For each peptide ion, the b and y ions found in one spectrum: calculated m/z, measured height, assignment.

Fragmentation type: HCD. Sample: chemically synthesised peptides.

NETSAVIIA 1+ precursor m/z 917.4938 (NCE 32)
mass:203.139 | intensity:73 | label:y2
mass:244.093 | intensity:916 | label:b2
mass:316.223 | intensity:13 | label:y3
mass:345.140 | intensity:481 | label:b3
mass:432.173 | intensity:126 | label:b4
mass:503.210 | intensity:760 | label:b5
mass:602.278 | intensity:1000 | label:b6
mass:715.362 | intensity:242 | label:b7
mass:828.446 | intensity:26 | label:b8

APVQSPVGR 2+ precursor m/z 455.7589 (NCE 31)
mass:169.097 | intensity:516 | label:b2
mass:175.119 | intensity:245 | label:y1
mass:232.140 | intensity:60 | label:y2
mass:268.166 | intensity:155 | label:b3
mass:371.714 | intensity:94 | label:y7^2
mass:396.224 | intensity:142 | label:b4
mass:420.240 | intensity:1000 | label:y8^2
mass:428.262 | intensity:256 | label:y4
mass:483.256 | intensity:82 | label:b5
mass:515.294 | intensity:632 | label:y5
mass:643.352 | intensity:713 | label:y6
mass:742.421 | intensity:507 | label:y7

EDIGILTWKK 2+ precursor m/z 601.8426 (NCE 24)
mass:147.113 | intensity:172 | label:y1
mass:245.077 | intensity:483 | label:b2
mass:275.208 | intensity:92 | label:y2
mass:338.213 | intensity:3 | label:y5^2
mass:358.161 | intensity:125 | label:b3
mass:394.755 | intensity:16 | label:y6^2
mass:415.182 | intensity:179 | label:b4
mass:423.266 | intensity:123 | label:y7^2
mass:461.287 | intensity:116 | label:y3
mass:479.808 | intensity:1000 | label:y8^2
mass:528.266 | intensity:165 | label:b5
mass:537.321 | intensity:177 | label:y9^2
mass:562.335 | intensity:352 | label:y4
mass:641.350 | intensity:63 | label:b6
mass:675.419 | intensity:697 | label:y5
mass:742.398 | intensity:26 | label:b7
mass:788.503 | intensity:133 | label:y6
mass:845.524 | intensity:690 | label:y7
mass:928.477 | intensity:21 | label:b8
mass:958.608 | intensity:137 | label:y8
mass:1056.572 | intensity:23 | label:b9
mass:1073.635 | intensity:16 | label:y9

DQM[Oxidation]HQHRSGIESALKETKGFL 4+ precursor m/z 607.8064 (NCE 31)
mass:132.102 | intensity:410 | label:y1
mass:244.093 | intensity:426 | label:b2
mass:279.170 | intensity:199 | label:y2
mass:391.128 | intensity:69 | label:b3
mass:411.740 | intensity:395 | label:y7^2
mass:445.867 | intensity:73 | label:b11^3
mass:464.287 | intensity:174 | label:y4
mass:468.282 | intensity:147 | label:y8^2
mass:475.206 | intensity:113 | label:b7^2
mass:528.187 | intensity:90 | label:b4
mass:545.974 | intensity:73 | label:y15^3
mass:547.316 | intensity:242 | label:y10^2
mass:565.334 | intensity:222 | label:y5
mass:591.660 | intensity:311 | label:y16^3
mass:621.964 | intensity:85 | label:b16^3
mass:634.346 | intensity:165 | label:y17^3
mass:668.297 | intensity:471 | label:b11^2
mass:680.032 | intensity:542 | label:y18^3
mass:694.377 | intensity:679 | label:y6
mass:698.345 | intensity:283 | label:b18^3
mass:711.813 | intensity:410 | label:b12^2
mass:717.352 | intensity:405 | label:b19^3
mass:729.044 | intensity:427 | label:y19^3
mass:747.331 | intensity:1000 | label:b13^2
mass:766.375 | intensity:279 | label:b20^3
mass:803.873 | intensity:511 | label:b14^2
mass:822.472 | intensity:457 | label:y7

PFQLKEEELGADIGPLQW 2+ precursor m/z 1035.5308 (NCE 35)
mass:205.097 | intensity:94 | label:y1
mass:245.128 | intensity:303 | label:b2
mass:333.156 | intensity:239 | label:y2
mass:373.187 | intensity:1000 | label:b3
mass:486.271 | intensity:321 | label:b4
mass:543.293 | intensity:174 | label:y4
mass:557.793 | intensity:25 | label:b9^2
mass:586.303 | intensity:37 | label:b10^2
mass:600.314 | intensity:111 | label:y5
mass:614.366 | intensity:79 | label:b5
mass:621.822 | intensity:25 | label:b11^2
mass:679.335 | intensity:98 | label:b12^2
mass:743.409 | intensity:105 | label:b6
mass:872.451 | intensity:148 | label:b7
mass:956.484 | intensity:26 | label:y9
mass:1001.494 | intensity:138 | label:b8
mass:1069.568 | intensity:43 | label:y10
mass:1114.578 | intensity:115 | label:b9
mass:1171.599 | intensity:42 | label:b10
mass:1242.636 | intensity:55 | label:b11
mass:1357.663 | intensity:113 | label:b12
mass:1527.769 | intensity:26 | label:b14

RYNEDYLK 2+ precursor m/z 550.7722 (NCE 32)
mass:147.113 | intensity:508 | label:y1
mass:260.197 | intensity:171 | label:y2
mass:282.132 | intensity:13 | label:b4^2
mass:320.172 | intensity:12 | label:b2
mass:339.646 | intensity:48 | label:b5^2
mass:421.177 | intensity:6 | label:b6^2
mass:423.260 | intensity:165 | label:y3
mass:434.215 | intensity:30 | label:b3
mass:538.287 | intensity:28 | label:y4
mass:563.257 | intensity:95 | label:b4
mass:667.330 | intensity:4 | label:y5
mass:678.284 | intensity:1000 | label:b5
mass:781.373 | intensity:9 | label:y6
mass:841.348 | intensity:637 | label:b6
mass:944.436 | intensity:17 | label:y7
mass:954.432 | intensity:332 | label:b7

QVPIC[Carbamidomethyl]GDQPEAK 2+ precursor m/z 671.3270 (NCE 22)
mass:147.113 | intensity:9 | label:y1
mass:218.150 | intensity:16 | label:y2
mass:228.134 | intensity:234 | label:b2
mass:325.187 | intensity:5 | label:b3
mass:347.193 | intensity:2 | label:y3
mass:438.271 | intensity:9 | label:b4
mass:444.245 | intensity:44 | label:y4
mass:452.695 | intensity:10 | label:y8^2
mass:509.237 | intensity:2 | label:y9^2
mass:557.763 | intensity:1000 | label:y10^2
mass:572.304 | intensity:22 | label:y5
mass:598.302 | intensity:7 | label:b5
mass:607.298 | intensity:10 | label:y11^2
mass:655.323 | intensity:2 | label:b6
mass:687.331 | intensity:6 | label:y6
mass:744.352 | intensity:52 | label:y7
mass:770.350 | intensity:5 | label:b7
mass:898.409 | intensity:8 | label:b8
mass:904.383 | intensity:77 | label:y8
mass:1017.467 | intensity:14 | label:y9
mass:1114.520 | intensity:427 | label:y10
mass:1124.504 | intensity:5 | label:b10
mass:1195.541 | intensity:2 | label:b11
mass:1213.588 | intensity:2 | label:y11

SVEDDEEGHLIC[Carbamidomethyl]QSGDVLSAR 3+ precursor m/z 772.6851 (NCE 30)
mass:175.119 | intensity:120 | label:y1
mass:187.108 | intensity:897 | label:b2
mass:246.156 | intensity:57 | label:y2
mass:316.150 | intensity:118 | label:b3
mass:333.188 | intensity:237 | label:y3
mass:431.177 | intensity:28 | label:b4
mass:446.272 | intensity:295 | label:y4
mass:545.341 | intensity:365 | label:y5
mass:546.204 | intensity:25 | label:b5
mass:546.759 | intensity:71 | label:y10^2
mass:556.231 | intensity:26 | label:b10^2
mass:660.367 | intensity:145 | label:y6
mass:717.389 | intensity:439 | label:y7
mass:728.372 | intensity:138 | label:y13^2
mass:756.883 | intensity:201 | label:y14^2
mass:804.421 | intensity:582 | label:y8
mass:821.404 | intensity:132 | label:y15^2
mass:885.926 | intensity:105 | label:y16^2
mass:932.480 | intensity:234 | label:y9
mass:943.439 | intensity:249 | label:y17^2
mass:992.434 | intensity:119 | label:b18^2
mass:998.370 | intensity:55 | label:b9
mass:1000.953 | intensity:494 | label:y18^2
mass:1065.474 | intensity:1000 | label:y19^2
mass:1092.510 | intensity:558 | label:y10
mass:1111.454 | intensity:111 | label:b10
mass:1205.594 | intensity:298 | label:y11
mass:1224.538 | intensity:100 | label:b11
mass:1318.678 | intensity:162 | label:y12
mass:1384.568 | intensity:32 | label:b12
mass:1512.759 | intensity:31 | label:y14

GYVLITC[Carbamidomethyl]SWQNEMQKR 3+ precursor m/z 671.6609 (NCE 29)
mass:175.119 | intensity:312 | label:y1
mass:221.092 | intensity:586 | label:b2
mass:303.214 | intensity:76 | label:y2
mass:320.160 | intensity:653 | label:b3
mass:433.245 | intensity:131 | label:b4
mass:467.232 | intensity:80 | label:y7^2
mass:560.272 | intensity:84 | label:y8^2
mass:603.788 | intensity:109 | label:y9^2
mass:683.803 | intensity:336 | label:y10^2
mass:691.356 | intensity:92 | label:y5
mass:734.327 | intensity:1000 | label:y11^2
mass:790.869 | intensity:926 | label:y12^2
mass:805.398 | intensity:230 | label:y6
mass:847.411 | intensity:771 | label:y13^2
mass:896.945 | intensity:244 | label:y14^2
mass:933.457 | intensity:213 | label:y7
mass:1119.536 | intensity:103 | label:y8
mass:1206.568 | intensity:162 | label:y9

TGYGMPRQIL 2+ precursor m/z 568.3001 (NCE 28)
mass:132.102 | intensity:41 | label:y1
mass:159.076 | intensity:104 | label:b2
mass:245.186 | intensity:24 | label:y2
mass:313.703 | intensity:11 | label:y5^2
mass:322.140 | intensity:80 | label:b3
mass:373.245 | intensity:2 | label:y3
mass:379.161 | intensity:111 | label:b4
mass:379.223 | intensity:19 | label:y6^2
mass:446.211 | intensity:71 | label:b8^2
mass:489.265 | intensity:103 | label:y8^2
mass:502.753 | intensity:28 | label:b9^2
mass:510.202 | intensity:56 | label:b5
mass:517.776 | intensity:4 | label:y9^2
mass:529.346 | intensity:25 | label:y4
mass:626.398 | intensity:1000 | label:y5
mass:757.439 | intensity:140 | label:y6
mass:763.356 | intensity:19 | label:b7
mass:814.460 | intensity:755 | label:y7
mass:891.414 | intensity:111 | label:b8
mass:977.524 | intensity:177 | label:y8
mass:1004.498 | intensity:51 | label:b9
mass:1034.545 | intensity:84 | label:y9

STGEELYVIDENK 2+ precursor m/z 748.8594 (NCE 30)
mass:147.113 | intensity:158 | label:y1
mass:189.087 | intensity:387 | label:b2
mass:246.108 | intensity:38 | label:b3
mass:261.156 | intensity:273 | label:y2
mass:375.151 | intensity:161 | label:b4
mass:390.198 | intensity:155 | label:y3
mass:504.194 | intensity:128 | label:b5
mass:505.225 | intensity:549 | label:y4
mass:617.278 | intensity:137 | label:b6
mass:618.309 | intensity:708 | label:y5
mass:705.343 | intensity:53 | label:y12^2
mass:717.378 | intensity:653 | label:y6
mass:780.341 | intensity:109 | label:b7
mass:879.409 | intensity:65 | label:b8
mass:880.441 | intensity:1000 | label:y7
mass:993.525 | intensity:412 | label:y8
mass:1122.568 | intensity:336 | label:y9
mass:1251.610 | intensity:71 | label:y10
mass:1308.632 | intensity:353 | label:y11

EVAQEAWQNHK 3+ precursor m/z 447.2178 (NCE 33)
mass:147.113 | intensity:620 | label:y1
mass:229.118 | intensity:126 | label:b2
mass:284.172 | intensity:617 | label:y2
mass:356.680 | intensity:416 | label:y5^2
mass:392.198 | intensity:396 | label:y6^2
mass:398.215 | intensity:769 | label:y3
mass:456.720 | intensity:186 | label:y7^2
mass:520.749 | intensity:107 | label:y8^2
mass:526.273 | intensity:803 | label:y4
mass:556.268 | intensity:173 | label:y9^2
mass:557.257 | intensity:56 | label:b5
mass:712.353 | intensity:1000 | label:y5
mass:783.390 | intensity:834 | label:y6
mass:912.432 | intensity:679 | label:y7

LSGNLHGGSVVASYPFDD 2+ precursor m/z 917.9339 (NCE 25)
mass:134.045 | intensity:2 | label:y1
mass:201.123 | intensity:4 | label:b2
mass:249.072 | intensity:15 | label:y2
mass:372.188 | intensity:3 | label:b4
mass:396.140 | intensity:38 | label:y3
mass:461.741 | intensity:2 | label:b10^2
mass:493.193 | intensity:1000 | label:y4
mass:511.275 | intensity:8 | label:b11^2
mass:546.793 | intensity:12 | label:b12^2
mass:590.309 | intensity:18 | label:b13^2
mass:622.331 | intensity:30 | label:b6
mass:656.256 | intensity:121 | label:y5
mass:671.841 | intensity:9 | label:b14^2
mass:679.352 | intensity:11 | label:b7
mass:720.367 | intensity:16 | label:b15^2
mass:736.374 | intensity:10 | label:b8
mass:743.288 | intensity:16 | label:y6
mass:793.902 | intensity:7 | label:b16^2
mass:814.325 | intensity:28 | label:y7
mass:823.406 | intensity:19 | label:b9
mass:851.415 | intensity:14 | label:b17^2
mass:861.392 | intensity:3 | label:y17^2
mass:913.394 | intensity:12 | label:y8
mass:922.474 | intensity:57 | label:b10
mass:1021.543 | intensity:124 | label:b11
mass:1092.580 | intensity:130 | label:b12
mass:1179.612 | intensity:95 | label:b13
mass:1342.675 | intensity:300 | label:b14
mass:1350.596 | intensity:3 | label:y13
mass:1586.796 | intensity:3 | label:b16

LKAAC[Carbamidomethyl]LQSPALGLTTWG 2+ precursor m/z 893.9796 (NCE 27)
mass:242.186 | intensity:145 | label:b2
mass:262.119 | intensity:1000 | label:y2
mass:313.223 | intensity:53 | label:b3
mass:363.166 | intensity:529 | label:y3
mass:384.261 | intensity:92 | label:b4
mass:464.214 | intensity:243 | label:y4
mass:544.291 | intensity:212 | label:b5
mass:605.834 | intensity:324 | label:b12^2
mass:634.320 | intensity:109 | label:y6
mass:657.375 | intensity:235 | label:b6
mass:662.376 | intensity:296 | label:b13^2
mass:712.900 | intensity:289 | label:b14^2
mass:747.404 | intensity:136 | label:y7
mass:763.424 | intensity:277 | label:b15^2
mass:785.434 | intensity:555 | label:b7
mass:856.464 | intensity:149 | label:b16^2
mass:872.466 | intensity:614 | label:b8
mass:915.493 | intensity:421 | label:y9
mass:969.519 | intensity:53 | label:b9
mass:1002.525 | intensity:187 | label:y10
mass:1040.556 | intensity:317 | label:b10
mass:1130.584 | intensity:32 | label:y11
mass:1153.640 | intensity:640 | label:b11
mass:1210.661 | intensity:279 | label:b12
mass:1323.745 | intensity:659 | label:b13
mass:1424.793 | intensity:425 | label:b14
mass:1525.841 | intensity:240 | label:b15